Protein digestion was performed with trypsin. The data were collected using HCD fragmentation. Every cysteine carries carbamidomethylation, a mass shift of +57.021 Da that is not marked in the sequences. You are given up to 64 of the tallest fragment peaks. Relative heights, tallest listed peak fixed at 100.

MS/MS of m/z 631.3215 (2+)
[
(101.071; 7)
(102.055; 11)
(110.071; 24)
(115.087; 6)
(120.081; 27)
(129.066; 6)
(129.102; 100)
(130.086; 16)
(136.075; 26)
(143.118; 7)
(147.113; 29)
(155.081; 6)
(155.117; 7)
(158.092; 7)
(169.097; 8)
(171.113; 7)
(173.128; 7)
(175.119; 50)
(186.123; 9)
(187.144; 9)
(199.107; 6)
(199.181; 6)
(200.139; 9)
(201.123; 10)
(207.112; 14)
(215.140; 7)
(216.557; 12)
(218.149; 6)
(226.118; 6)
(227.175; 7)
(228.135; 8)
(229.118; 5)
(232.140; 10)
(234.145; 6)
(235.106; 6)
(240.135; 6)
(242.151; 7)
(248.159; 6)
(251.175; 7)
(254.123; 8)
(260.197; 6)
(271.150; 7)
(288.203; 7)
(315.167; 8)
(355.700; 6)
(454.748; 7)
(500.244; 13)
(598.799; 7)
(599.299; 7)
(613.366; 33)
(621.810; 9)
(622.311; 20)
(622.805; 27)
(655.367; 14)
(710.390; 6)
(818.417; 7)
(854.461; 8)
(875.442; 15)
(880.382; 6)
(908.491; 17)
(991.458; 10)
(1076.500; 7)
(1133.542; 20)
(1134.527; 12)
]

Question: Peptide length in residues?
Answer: 11 residues long.

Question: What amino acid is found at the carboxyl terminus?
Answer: Arginine (R)

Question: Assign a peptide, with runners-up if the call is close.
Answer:
1. KGSNGYGFYLR: 99%

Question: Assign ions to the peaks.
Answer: 120.081 imm F, 136.075 imm Y, 158.092 y1-NH3, 169.097 b2-NH3, 175.119 y1, 186.123 b2, 288.203 y2, 622.311 p-H2O(2+), 622.805 p-NH3(2+), 818.417 y6, 875.442 y7, 1133.542 y10

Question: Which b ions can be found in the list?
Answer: b2.

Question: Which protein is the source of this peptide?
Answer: Na(+)/H(+) exchange regulatory cofactor NHE-RF3 (Pdzk1, Q9JIL4), residues 248 to 258.

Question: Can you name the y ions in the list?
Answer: y1, y2, y6, y7 and y10.

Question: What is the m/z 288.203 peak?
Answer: m/z 288.203, ion y2, the last 2 residues (LR), charge 1+.